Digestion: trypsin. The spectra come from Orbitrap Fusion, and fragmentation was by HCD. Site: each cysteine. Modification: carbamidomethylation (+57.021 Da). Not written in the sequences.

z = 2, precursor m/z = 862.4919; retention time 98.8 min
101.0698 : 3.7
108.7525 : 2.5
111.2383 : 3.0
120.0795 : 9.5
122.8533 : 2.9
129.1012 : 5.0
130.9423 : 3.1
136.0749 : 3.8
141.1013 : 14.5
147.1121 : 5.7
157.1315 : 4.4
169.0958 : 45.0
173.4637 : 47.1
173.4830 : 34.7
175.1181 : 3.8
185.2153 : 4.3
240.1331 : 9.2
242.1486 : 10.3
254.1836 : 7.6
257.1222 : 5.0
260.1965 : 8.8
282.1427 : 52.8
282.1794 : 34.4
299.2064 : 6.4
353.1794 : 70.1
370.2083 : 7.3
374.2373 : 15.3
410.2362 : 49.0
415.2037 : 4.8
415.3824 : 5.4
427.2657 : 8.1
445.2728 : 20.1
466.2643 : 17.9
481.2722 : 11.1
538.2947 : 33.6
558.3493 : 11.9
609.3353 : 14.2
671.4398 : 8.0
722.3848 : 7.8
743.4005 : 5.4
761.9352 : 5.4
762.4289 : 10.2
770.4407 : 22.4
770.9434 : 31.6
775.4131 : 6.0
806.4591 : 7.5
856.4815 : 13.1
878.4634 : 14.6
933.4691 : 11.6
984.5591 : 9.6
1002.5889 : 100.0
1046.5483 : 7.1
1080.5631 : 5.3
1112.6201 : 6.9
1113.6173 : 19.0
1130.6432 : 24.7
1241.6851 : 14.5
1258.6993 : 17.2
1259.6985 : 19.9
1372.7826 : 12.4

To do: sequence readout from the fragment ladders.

A precursor at m/z 862.4919 with charge 2+ means a neutral mass of 1722.969 Da.

y series, read from the C-terminus, beginning at water plus a proton (19.018):
y1 147.1121: +128.0943 = K
y2 260.1965: +113.0844 = L/I
y3 374.2373: +114.0408 = N
y4 445.2728: +71.0355 = A
y5 558.3493: +113.0765 = L/I
y6 671.4398: +113.0905 = L/I
y? 1002.5889: +331.1491 = a gap that this step does not resolve
y? 1130.6432: +128.0543 = Q
y? 1258.6993: +128.0561 = Q
From the end of the y ladder to the whole peptide (MH+): 465.28 = a gap that this step does not resolve

In the b series, reading runs from the N-terminus and begins at a proton (1.007):
b? 282.1427: +281.1354 = a gap that this step does not resolve
b? 353.1794: +71.0367 = A
b? 466.2643: +113.0849 = L/I
b? 722.3848: +256.1205 = a gap consistent with Q + Q

These singly charged ions give only part of the sequence: [gap 281.1354]ALQQ[gap 331.1491]LLANLK. L is written for L/I.

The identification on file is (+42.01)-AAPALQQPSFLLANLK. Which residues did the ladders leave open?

(+42.01)-AAP weighs 281.138, for the gap of 281.1354.
PSF weighs 331.153, for the gap of 331.1491.
Peptide mass: 1722.967 Da (calculated).

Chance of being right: 99%
Peak annotations:
mz,ion
101.0698,immonium Q
120.0795,immonium F
129.1012,y1-H2O
141.1013,int. AP-CO
147.1121,y1
169.0958,int. AP
240.1331,int. APA
242.1486,int. LQ
257.1222,int. QQ
260.1965,y2
282.1427,b3
282.1794,int. PAL
353.1794,b4
370.2083,int. LQQ
374.2373,y3
410.2362,int. PALQ
427.2657,y4-H2O
445.2728,y4
466.2643,b5
538.2947,int. PALQQ
558.3493,y5
671.4398,y6
722.3848,b7
761.9352,y14-NH3++
770.4407,y14++
770.9434,y14++ isotope
1002.5889,y9
1113.6173,y10-NH3
1130.6432,y10
1241.6851,y11-NH3
1258.6993,y11
1259.6985,y11 isotope